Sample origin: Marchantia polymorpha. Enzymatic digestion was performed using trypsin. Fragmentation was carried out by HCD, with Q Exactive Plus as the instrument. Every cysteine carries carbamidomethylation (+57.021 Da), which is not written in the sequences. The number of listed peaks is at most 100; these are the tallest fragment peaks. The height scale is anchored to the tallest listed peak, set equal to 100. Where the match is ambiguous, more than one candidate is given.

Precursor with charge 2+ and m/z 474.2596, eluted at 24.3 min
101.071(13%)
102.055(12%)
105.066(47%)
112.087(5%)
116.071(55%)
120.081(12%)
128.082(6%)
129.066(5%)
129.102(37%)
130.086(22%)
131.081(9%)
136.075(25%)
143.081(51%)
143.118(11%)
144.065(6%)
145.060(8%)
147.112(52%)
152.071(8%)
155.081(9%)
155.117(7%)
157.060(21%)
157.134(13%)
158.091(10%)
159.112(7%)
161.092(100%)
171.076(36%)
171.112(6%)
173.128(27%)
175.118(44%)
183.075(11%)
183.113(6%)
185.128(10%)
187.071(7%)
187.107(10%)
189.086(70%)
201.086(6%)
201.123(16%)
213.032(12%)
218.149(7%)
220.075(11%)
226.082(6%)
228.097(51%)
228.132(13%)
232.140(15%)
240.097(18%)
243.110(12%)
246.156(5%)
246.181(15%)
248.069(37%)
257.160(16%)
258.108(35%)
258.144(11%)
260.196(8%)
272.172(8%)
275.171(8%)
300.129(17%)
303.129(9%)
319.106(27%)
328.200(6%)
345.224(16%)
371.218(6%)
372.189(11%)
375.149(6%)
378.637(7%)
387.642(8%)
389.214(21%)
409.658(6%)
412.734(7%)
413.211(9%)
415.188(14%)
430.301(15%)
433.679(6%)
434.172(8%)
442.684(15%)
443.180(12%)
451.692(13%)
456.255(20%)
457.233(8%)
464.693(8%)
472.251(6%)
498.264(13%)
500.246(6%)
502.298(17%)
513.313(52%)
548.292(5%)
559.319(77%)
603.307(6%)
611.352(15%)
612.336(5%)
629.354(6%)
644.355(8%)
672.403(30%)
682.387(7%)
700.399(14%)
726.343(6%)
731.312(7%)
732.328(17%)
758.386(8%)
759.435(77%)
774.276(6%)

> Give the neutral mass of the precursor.
A neutral mass of 946.505 Da follows from (m/z − 1.00728) × 2.

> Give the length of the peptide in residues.
Its length is 9 residues.

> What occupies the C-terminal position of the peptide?
It is lysine (K).

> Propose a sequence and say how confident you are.
STSLGNQIK, probability 99%

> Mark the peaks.
161.09: a2
559.32: y5
759.44: y7
189.09: b2
147.11: y1
129.10: y1-H2O
171.08: b2-H2O
258.11: b3-H2O
672.40: y6
130.09: y1-NH3
502.30: y4
300.13: int(GNQ)
101.07: immonium Q
258.14: int(SLG)
372.19: int(SLGN)
413.21: int(LGNQ)
260.20: y2
371.22: y7-H2O^2

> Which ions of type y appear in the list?
y1, y2, y4, y5, y6 and y7.

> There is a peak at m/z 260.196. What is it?
The ion at m/z 260.196 is y2, corresponding to the last 2 residues (IK), charge 1+.

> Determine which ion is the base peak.
m/z 161.092 corresponds to a2, i.e. the first 2 residues (ST), charge 1+, minus CO.

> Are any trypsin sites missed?
Count: 0.